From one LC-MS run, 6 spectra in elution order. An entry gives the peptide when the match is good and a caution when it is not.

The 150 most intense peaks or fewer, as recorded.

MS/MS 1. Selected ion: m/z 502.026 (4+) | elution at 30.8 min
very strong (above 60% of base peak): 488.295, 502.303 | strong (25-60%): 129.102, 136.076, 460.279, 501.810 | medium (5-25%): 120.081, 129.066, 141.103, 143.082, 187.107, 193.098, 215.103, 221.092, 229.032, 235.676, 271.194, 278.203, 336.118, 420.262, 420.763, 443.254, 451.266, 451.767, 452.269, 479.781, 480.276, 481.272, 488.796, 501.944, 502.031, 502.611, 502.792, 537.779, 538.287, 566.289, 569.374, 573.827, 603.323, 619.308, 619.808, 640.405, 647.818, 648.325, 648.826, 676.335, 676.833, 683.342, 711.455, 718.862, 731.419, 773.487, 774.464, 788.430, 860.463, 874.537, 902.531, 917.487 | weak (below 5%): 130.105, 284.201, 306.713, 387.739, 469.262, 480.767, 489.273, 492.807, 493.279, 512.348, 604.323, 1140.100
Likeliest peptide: KK[+57.0215]ALAAAGYDVEKNNSRI
P(correct): 0.65
Peak assignments: y(4) = 489.273 | y(5) = 603.323 | y(6) = 731.419 | y(7) = 860.463 | y(8)(2+) = 480.276 | y(9)(2+) = 537.779 | y(10)(2+) = 619.308 | y(11)(2+) = 647.818 | y(12)(2+) = 683.342 | y(13)(2+) = 718.862 | b(5) = 569.374 | b(6) = 640.405 | b(7) = 711.455 | int. GYD = 336.118 | imm Y = 136.076 | y(5) isotope = 604.323 | y(10)(2+) isotope = 619.808 | y(11)(2+) isotope = 648.325 | y(11)(2+) 2nd isotope = 648.826

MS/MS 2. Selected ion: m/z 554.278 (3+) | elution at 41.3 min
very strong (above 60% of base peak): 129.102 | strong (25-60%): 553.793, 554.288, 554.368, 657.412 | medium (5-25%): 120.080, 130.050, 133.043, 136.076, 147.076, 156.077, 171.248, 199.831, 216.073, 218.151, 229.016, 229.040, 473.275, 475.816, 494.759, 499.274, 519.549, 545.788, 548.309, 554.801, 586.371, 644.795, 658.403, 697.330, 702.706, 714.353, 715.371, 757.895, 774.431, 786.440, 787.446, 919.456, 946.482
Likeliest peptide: KPLC[+57.0215]SQ[+0.9840]C[+57.0215]EAGRLLQ
P(correct): 0.50
Lower-ranked matches: KPLC[+57.0215]SQC[+57.0215]EAGRLLQ selected as M+1 - 0.40
The extra dalton could be deamidation or an isotope peak.
Taxon: Homo sapiens
Peak assignments (first sequence): y(1) = 147.076 | y(5) = 586.371 | y(6) = 657.412 | y(7) = 786.440 | y(8) = 946.482 | b(4) = 499.274 | b(11)(2+) = 644.795 | b(13)(2+) = 757.895 | y(1)-17 = 130.050 | b(6)-18 = 697.330 | imm C(cam) = 133.043 | y(7) isotope = 787.446

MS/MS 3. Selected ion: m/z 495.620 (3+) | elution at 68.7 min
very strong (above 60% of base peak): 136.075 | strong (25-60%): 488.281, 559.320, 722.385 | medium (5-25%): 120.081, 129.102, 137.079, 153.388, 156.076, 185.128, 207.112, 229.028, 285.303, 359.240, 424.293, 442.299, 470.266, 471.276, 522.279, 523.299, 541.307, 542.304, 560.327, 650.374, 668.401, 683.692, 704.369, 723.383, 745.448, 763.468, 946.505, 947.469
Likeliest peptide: KVLTPE[-18.0106]LYAELRA
P(correct): 0.75
Peak assignments: y(3) = 359.240 | y(4) = 488.281 | y(5) = 559.320 | y(6) = 722.385 | y(8) = 946.505 | y(9)(2+) = 522.279 | b(4) = 442.299 | b(6) = 650.374 | b(7) = 763.468 | y(4)-18 = 470.266 | y(5)-18 = 541.307 | y(6)-18 = 704.369 | b(4)-18 = 424.293 | b(7)-18 = 745.448 | imm Y = 136.075 | imm Y isotope = 137.079 | y(5) isotope = 560.327 | y(6) isotope = 723.383

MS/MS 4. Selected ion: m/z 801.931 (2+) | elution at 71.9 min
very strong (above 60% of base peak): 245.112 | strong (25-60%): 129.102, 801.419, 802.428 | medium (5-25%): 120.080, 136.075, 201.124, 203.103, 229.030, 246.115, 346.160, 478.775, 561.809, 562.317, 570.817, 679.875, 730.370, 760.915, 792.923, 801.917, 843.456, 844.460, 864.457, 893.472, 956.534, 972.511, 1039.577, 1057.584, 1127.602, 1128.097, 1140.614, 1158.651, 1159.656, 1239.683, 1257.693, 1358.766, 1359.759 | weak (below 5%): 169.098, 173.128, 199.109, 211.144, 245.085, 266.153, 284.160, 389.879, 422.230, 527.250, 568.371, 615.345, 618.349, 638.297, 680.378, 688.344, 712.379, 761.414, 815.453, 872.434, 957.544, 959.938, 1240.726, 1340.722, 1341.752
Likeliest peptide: KGISQTN[+0.9840]LITTVTPE
P(correct): 0.95
PTMs: deamidation on N7; Taxon: Homo sapiens
Peak assignments: y(2) = 245.112 | y(3) = 346.160 | b(6) = 615.345 | b(7) = 730.370 | b(8) = 843.456 | b(8)(2+) = 422.230 | b(9) = 956.534 | b(9)(2+) = 478.775 | b(10) = 1057.584 | b(12) = 1257.693 | b(13) = 1358.766 | b(13)(2+) = 679.875 | b(2)-17 = 169.098 | b(10)-18 = 1039.577 | b(11)-18 = 1140.614 | b(11)-18(2+) = 570.817 | b(12)-18 = 1239.683 | b(13)-18 = 1340.722 | precursor-18(2+) = 792.923 | int. IS-28 = 173.128 | int. TP = 199.109 | int. IS = 201.124 | int. TT = 203.103 | y(2) isotope = 246.115 | b(13)(2+) isotope = 680.378 | b(8) isotope = 844.460 | b(9) isotope = 957.544 | b(13) isotope = 1359.759

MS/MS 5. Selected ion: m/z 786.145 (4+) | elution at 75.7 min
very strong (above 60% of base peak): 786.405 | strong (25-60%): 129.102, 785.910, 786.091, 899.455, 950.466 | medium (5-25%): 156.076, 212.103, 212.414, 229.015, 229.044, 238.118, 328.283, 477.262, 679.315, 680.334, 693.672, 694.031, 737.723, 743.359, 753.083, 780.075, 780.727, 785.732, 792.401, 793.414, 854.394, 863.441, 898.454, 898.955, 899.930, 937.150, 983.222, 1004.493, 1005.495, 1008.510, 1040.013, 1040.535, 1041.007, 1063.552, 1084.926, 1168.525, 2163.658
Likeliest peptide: KKVADALTNAVAHVDDM[+15.9949]PN[+0.9840]ALSALSDLHAH
P(correct): 0.45
Lower-ranked matches: KKVADALTN[+0.9840]AVAHVDDM[+15.9949]PNALSALSDLHAH - 0.30
Positional isomers that this scan does not fully resolve.
Peak assignments (first sequence): y(1) = 156.076 | y(4) = 477.262 | y(6) = 679.315 | y(7) = 792.401 | y(8) = 863.441 | y(9) = 950.466 | y(10) = 1063.552 | b(2)(2+) = 129.102 | b(17)(2+) = 898.454 | b(19)(2+) = 1004.493 | b(20)(2+) = 1040.013 | b(20)(3+) = 693.672 | b(17)(2+) isotope = 898.955 | b(17)(2+) 2nd isotope = 899.455

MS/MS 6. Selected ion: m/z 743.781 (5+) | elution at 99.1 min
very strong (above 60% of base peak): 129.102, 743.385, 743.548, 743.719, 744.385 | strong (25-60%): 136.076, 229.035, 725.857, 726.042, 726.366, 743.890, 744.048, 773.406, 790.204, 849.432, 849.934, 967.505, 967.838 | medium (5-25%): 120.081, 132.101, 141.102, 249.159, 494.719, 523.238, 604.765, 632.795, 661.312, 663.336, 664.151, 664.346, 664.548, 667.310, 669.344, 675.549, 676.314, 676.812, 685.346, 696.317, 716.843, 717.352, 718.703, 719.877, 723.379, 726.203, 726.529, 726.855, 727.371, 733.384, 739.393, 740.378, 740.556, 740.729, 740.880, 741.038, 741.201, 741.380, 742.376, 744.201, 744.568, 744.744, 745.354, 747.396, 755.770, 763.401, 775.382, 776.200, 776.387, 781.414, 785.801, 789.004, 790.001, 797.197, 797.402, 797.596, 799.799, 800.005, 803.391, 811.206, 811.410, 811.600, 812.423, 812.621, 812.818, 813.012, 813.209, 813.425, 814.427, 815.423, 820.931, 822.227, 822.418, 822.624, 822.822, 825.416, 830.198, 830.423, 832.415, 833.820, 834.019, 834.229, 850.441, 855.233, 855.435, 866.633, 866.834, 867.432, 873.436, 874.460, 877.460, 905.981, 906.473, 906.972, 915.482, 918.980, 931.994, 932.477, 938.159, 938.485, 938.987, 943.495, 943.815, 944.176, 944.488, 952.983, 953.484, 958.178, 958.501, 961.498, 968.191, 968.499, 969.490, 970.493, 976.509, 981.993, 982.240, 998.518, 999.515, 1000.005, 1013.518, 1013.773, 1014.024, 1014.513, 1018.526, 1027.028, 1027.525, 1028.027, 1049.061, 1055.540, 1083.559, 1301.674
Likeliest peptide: KRMPC[+57.0215]AEDYLSVVLNQLC[+57.0215]VLHEKTPVSD[+57.0215]RVT
P(correct): 0.15
Lower-ranked matches: KRMPC[+57.0215]AEDYLSVVLNQLC[+57.0215]VLH[+57.0215]EKTPVSDRVT - 0.10
Positional isomers that this scan does not fully resolve.
Peak assignments (first sequence): y(6) = 733.384 | y(7) = 830.423 | y(11)(2+) = 663.336 | y(12)(2+) = 719.877 | y(14)(2+) = 849.432 | y(15)(2+) = 905.981 | y(17)(2+) = 1027.028 | y(18)(2+) = 1083.559 | b(8)(2+) = 494.719 | b(10)(2+) = 632.795 | b(11)(2+) = 676.314 | b(12)(2+) = 725.857 | b(13)(2+) = 775.382 | b(16)(2+) = 952.983 | b(20)(3+) = 797.402 | y(7)-18 = 812.423 | y(16)-17(2+) = 961.498 | y(17)-17(2+) = 1018.526 | b(6)-18 = 726.366 | b(11)-18(2+) = 667.310 | b(12)-18(2+) = 716.843 | precursor-17(5+) = 740.378 | imm Y = 136.076 | b(11)(2+) isotope = 676.812 | b(6)-18 isotope = 727.371 | y(14)(2+) isotope = 849.934 | y(14)(2+) 2nd isotope = 850.441 | b(16)(2+) isotope = 953.484 | y(17)(2+) isotope = 1027.525 | y(17)(2+) 2nd isotope = 1028.027

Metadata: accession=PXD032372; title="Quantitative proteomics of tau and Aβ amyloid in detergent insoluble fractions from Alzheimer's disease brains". The material is from Homo sapiens. Sarkosyl-insoluble pellets from frontal cortex of Alzheimer's disease brains were analysed by quantitative proteomics to measure amyloid-beta and tau peptides and their modifications. All runs are from AD brains; there is no control group. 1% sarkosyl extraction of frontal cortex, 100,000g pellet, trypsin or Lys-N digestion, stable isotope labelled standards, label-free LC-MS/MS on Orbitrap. Recorded for this sample: material: frontal cortex; clinical group: Alzheimer's disease. Enzyme: Lys-N. Tandem mass spectra were obtained on Orbitrap Eclipse by means of HCD fragmentation.